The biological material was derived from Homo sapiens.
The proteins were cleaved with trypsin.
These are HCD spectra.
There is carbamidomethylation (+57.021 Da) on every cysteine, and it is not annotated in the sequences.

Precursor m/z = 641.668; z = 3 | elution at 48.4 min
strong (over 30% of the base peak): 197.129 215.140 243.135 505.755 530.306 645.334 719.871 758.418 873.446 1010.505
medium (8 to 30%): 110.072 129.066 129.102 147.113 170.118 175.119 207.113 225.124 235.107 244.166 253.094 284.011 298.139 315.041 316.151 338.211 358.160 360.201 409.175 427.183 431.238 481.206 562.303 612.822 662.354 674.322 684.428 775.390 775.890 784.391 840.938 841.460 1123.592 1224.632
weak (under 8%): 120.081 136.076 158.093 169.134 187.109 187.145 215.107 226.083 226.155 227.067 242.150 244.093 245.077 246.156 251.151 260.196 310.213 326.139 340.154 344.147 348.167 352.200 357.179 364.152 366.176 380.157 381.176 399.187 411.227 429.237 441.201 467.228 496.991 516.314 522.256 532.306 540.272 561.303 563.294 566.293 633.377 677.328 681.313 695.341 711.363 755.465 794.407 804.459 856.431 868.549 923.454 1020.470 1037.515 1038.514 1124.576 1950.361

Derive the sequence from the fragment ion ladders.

A precursor at m/z 641.668 with charge 3+ means a neutral mass of 1921.982 Da.

We read the y series from the C-terminus, starting from water plus a proton (19.018):
y1 175.119: +156.101 = R
y2 246.156: +71.037 = A
y3 360.201: +114.045 = N
y4 431.238: +71.037 = A
y5 530.306: +99.068 = V
y6 645.334: +115.028 = D
y7 758.418: +113.084 = L/I
y8 873.446: +115.028 = D
y9 1010.505: +137.059 = H
y10 1123.592: +113.087 = L/I
y11 1224.632: +101.040 = T
From the final y ion to the full peptide (MH+): 698.36 = an unassigned stretch

So far the sequence reads (698.36 Da)TLHDLDVANAR, with masses in place of the unread parts. Leu and Ile weigh the same, so both are written L.

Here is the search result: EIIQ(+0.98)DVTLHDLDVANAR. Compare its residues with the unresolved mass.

Gap 698.36 -> EIIQ(+0.98)DV (698.349)
Whole peptide: calculated 1921.975 Da, measured 1921.982.

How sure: 99%
Matched peaks:
mz,ion
175.119,y1 +R
246.156,y2 +A
360.201,y3 +N
431.238,y4 +A
530.306,y5 +V
645.334,y6 +D
758.418,y7 +L
873.446,y8 +D
1010.505,y9 +H
505.755,y9^2+
1123.592,y10 +L
562.303,y10^2+
1224.632,y11 +T
612.822,y11^2+
662.354,y12^2+ +V
719.871,y13^2+ +D
784.391,y14^2+ +Q(+0.98)
840.938,y15^2+ +I
243.135,b2 +EI
158.093,y1-NH3
711.363,y13-NH3^2+
775.390,y14-H2O^2+
225.124,b2-H2O
338.211,b3-H2O
215.140,a2
245.077,int. Q(+0.98)D
251.151,int. LH
253.094,int. HD
298.139,int. DVT-H2O
316.151,int. DVT
344.147,int. Q(+0.98)DV
352.200,int. TLH
358.160,int. IQ(+0.98)D
366.176,int. LHD
429.237,int. DVTL
467.228,int. TLHD
481.206,int. HDLD
110.072,immonium H
775.890,y14-H2O^2+ isotope